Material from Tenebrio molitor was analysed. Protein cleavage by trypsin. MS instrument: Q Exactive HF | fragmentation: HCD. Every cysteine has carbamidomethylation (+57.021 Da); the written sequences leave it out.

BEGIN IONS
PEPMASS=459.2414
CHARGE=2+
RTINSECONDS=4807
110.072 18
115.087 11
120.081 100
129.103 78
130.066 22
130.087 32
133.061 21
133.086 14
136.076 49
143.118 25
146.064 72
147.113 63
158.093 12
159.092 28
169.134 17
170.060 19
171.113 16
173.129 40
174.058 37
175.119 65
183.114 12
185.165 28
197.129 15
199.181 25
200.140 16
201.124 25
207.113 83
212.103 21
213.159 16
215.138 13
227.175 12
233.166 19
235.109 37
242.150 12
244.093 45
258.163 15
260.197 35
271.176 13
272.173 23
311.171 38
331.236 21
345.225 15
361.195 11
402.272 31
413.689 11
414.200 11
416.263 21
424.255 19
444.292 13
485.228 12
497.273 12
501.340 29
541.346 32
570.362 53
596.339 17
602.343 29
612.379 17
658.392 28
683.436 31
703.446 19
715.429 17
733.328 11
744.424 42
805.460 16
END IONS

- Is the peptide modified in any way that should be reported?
  Yes, the peptide is modified: acetylation on the N-terminus.

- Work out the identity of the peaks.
  129.10 y_1-H2O+, 130.09 y_1-NH3+, 146.06 a_1+, 147.11 y_1+, 174.06 b_1+, 242.15 int(VAA), 260.20 y_2+, 331.24 y_3+, 402.27 y_4+, 414.20 int(DQVA), 501.34 y_5+, 612.38 y_6-NH3+, 744.42 y_7+

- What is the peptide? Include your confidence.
  (ac)-MDQVAALK
Certainty: confident
Not ruled out: none close
Apparently also in the isolation window: TPLGQVVAAPVVAR, 3+, precursor 459.94. Ions: 175.12 y_1+, 345.23 y_3+, 444.29 y_4+, 497.27 b_5+, 541.35 y_5+, 596.34 b_6+